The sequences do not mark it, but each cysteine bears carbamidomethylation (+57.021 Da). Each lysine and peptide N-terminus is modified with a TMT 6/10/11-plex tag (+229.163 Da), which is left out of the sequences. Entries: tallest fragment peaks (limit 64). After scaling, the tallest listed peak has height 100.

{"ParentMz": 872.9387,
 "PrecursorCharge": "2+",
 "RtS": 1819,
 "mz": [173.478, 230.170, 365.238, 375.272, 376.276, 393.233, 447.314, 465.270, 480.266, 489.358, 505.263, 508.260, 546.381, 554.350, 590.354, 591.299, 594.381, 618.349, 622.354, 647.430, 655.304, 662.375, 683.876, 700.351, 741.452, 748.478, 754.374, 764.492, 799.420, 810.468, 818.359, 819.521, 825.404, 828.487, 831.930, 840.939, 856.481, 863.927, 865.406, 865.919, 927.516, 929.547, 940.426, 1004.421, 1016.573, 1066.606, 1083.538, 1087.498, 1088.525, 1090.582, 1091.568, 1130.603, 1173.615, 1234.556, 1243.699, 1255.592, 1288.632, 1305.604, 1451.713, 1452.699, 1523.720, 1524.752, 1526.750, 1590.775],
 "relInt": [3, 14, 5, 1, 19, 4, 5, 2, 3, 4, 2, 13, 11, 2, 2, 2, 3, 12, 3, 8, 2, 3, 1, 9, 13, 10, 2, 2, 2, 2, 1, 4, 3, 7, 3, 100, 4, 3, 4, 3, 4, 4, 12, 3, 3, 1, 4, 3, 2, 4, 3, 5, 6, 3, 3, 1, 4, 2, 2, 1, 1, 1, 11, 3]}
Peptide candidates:
  YDM(+15.99)YADFFAK: 99%
Precursor mass error: +2.6 ppm; Intensity explained: 61%; Bonds covered: 9 of 9; Protein match: Beta-ureidopropionase (CHLRE_01g022650v5, A8HPY4); Observed mass: 1743.863 Da
Annotation:
- y1, 376.28
- y2, 447.31
- y3, 594.38
- y4, 741.45
- y5, 856.48
- y6, 927.52
- y7, 1090.58
- b1, 393.23
- b2, 508.26
- b3, 655.30
- b4, 818.36
- b6, 1004.42
- y8-64, 1173.62
- b3-64, 591.30
- b5-64, 825.40
- b6-64, 940.43
- b7-64, 1087.50
- b8-64, 1234.56
- b9-64, 1305.60
- a1, 365.24
- a2, 480.27
- precursor-64^2, 840.94
- precursor-18^2, 863.93
- cleaved tag, 230.17

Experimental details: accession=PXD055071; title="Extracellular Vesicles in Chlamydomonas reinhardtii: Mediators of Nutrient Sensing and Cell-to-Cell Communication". Species: Chlamydomonas reinhardtii. Conditions of this sample: material: extracellular vesicles from culture medium. The digest was prepared with trypsin. MS instrument: Orbitrap Fusion | fragmentation: HCD.